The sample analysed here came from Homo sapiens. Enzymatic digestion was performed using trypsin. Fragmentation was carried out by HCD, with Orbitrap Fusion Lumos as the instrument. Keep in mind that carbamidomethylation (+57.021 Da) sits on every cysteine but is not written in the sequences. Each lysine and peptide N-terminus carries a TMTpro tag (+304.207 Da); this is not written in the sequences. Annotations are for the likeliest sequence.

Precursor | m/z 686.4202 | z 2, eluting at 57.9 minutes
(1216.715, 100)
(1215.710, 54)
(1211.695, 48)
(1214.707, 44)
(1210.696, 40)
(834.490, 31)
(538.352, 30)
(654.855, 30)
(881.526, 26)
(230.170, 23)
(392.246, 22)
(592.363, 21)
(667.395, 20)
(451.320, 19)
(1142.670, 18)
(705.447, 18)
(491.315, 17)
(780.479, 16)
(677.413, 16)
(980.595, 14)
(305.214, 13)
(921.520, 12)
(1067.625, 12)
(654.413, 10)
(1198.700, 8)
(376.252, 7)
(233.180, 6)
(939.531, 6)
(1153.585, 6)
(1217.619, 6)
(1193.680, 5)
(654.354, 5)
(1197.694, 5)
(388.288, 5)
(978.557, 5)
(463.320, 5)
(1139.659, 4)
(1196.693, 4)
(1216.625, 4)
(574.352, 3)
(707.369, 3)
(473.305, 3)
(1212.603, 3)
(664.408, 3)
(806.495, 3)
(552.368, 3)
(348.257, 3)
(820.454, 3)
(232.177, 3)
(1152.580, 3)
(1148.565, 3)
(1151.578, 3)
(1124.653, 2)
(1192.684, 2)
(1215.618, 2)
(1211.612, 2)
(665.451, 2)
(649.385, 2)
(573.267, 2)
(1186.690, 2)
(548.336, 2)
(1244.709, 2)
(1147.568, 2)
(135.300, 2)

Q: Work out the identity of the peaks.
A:
y1 +K	451.320
y2 +S	538.352
y3 +E	667.395
y4 +L	780.479
y5 +T	881.526
y6 +V	980.595
b1 +S	392.246
b2 +V	491.315
b3 +T	592.363
b4 +L	705.447
b5 +E	834.490
b6 +S	921.520
y3-H2O	649.385
b2-H2O	473.305
b3-H2O	574.352
a2	463.320
a5	806.495
parent-H2O(2+)	677.413
tag ion	305.214

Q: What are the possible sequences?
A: SVTLESK, firm

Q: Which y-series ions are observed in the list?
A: y1, y2, y3, y4, y5 and y6.

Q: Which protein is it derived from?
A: Small ribosomal subunit protein uS9m (MRPS9, P82933), residues 247 to 253.

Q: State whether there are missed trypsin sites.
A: Zero.